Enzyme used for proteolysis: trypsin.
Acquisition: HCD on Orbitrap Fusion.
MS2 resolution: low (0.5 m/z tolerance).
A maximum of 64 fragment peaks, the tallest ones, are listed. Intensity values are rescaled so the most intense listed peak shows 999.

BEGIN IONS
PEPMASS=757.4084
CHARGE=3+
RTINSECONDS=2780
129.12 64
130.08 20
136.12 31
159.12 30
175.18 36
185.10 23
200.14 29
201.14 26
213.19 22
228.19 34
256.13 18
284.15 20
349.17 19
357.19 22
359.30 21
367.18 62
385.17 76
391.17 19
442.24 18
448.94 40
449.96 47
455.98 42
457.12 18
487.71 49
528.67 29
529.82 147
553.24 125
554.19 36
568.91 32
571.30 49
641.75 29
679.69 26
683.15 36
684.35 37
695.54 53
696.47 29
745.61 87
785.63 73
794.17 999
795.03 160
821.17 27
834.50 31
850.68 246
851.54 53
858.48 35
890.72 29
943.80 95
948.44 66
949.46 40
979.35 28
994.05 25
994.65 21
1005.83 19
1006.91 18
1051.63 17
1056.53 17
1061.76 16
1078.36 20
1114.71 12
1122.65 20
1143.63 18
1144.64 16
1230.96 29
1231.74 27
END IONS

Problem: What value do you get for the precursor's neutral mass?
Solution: Multiplying (m/z − 1.00728) by 3 gives a neutral mass of 2269.203 Da.

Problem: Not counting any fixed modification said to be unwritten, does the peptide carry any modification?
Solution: Yes, this peptide carries acetylation on the N-terminus.

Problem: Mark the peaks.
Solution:
m/z 175.18: y1 +R
m/z 455.98: y8²⁺
m/z 568.91: y10²⁺ +PE
m/z 745.61: y13²⁺ +PKQ
m/z 794.17: y14²⁺ +P
m/z 529.82: y14³⁺
m/z 850.68: y15²⁺ +L
m/z 943.80: y16²⁺ +W
m/z 994.05: y17²⁺ +T
m/z 284.15: b3 +(ac)-SGP
m/z 385.17: b4 +T
m/z 571.30: b5 +W
m/z 684.35: b6 +L
m/z 367.18: b4-H2O
m/z 553.24: b5-H2O or y5-NH3

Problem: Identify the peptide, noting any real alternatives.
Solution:
- (ac)-SGPTWLPPKQPEPSRLPQGR - confident, 99%

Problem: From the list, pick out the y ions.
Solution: y1, y8, y10, y13, y14, y15, y16 and y17.

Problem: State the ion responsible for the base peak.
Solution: For m/z 794.17, the assignment is y14²⁺: the last 14 residues (PPKQPEPSRLPQGR), charge 2+.

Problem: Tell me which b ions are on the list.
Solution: b3, b4, b5 and b6.

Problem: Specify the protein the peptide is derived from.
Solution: Thyroid receptor-interacting protein 6 (Trip6, Q9Z1Y4), residues 2 to 21.